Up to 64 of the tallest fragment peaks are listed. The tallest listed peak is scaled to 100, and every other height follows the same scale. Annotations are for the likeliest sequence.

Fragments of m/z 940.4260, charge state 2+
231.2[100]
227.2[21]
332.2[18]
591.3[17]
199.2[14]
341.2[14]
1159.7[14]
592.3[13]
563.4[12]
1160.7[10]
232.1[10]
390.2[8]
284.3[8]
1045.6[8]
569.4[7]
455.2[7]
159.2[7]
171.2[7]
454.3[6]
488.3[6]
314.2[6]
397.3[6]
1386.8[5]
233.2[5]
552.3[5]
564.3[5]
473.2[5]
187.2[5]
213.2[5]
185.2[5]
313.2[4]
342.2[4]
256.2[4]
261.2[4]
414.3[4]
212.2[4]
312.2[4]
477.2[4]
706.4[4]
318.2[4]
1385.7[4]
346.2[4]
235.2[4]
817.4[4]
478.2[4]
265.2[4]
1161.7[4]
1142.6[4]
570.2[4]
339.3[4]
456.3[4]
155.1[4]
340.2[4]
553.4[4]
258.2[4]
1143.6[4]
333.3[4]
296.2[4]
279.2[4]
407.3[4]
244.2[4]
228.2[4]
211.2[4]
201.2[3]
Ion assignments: b2 = 155.1, W immonium = 159.2, y2-H2O = 213.2, y2 = 231.2, a3 = 313.2, y3-H2O = 314.2, y3 = 332.2, b3 = 341.2, b4 = 454.3, y4-H2O = 477.2, a5 = 563.4, b5 = 591.3, b9 = 1045.6, b10-NH3 = 1142.6, b10 = 1159.7, b10 isotope = 1160.7, b12 = 1385.7
Suggested sequence: GPWIHPEIDNPEYTPD (firm, 99%)
Elemental formula: C86H118N20O28
Calculated monoisotopic mass: 1878.8424 Da
Matched intensity: 48%
Backbone bonds with an ion: 9 of 15
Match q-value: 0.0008
Protein: Calreticulin (409165, A0A7M7GLV6)
Position in protein: 286-301
Cleavage: one end was not made by the enzyme

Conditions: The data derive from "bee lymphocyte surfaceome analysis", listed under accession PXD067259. The specimen is from Apis mellifera. The sample: material: hemocytes; extract: cell-surface tryptic shaving peptides. The protease used was trypsin. Data were collected with HCD fragmentation on Orbitrap Exploris 240. Expect fragment mass errors of up to 0.5 m/z.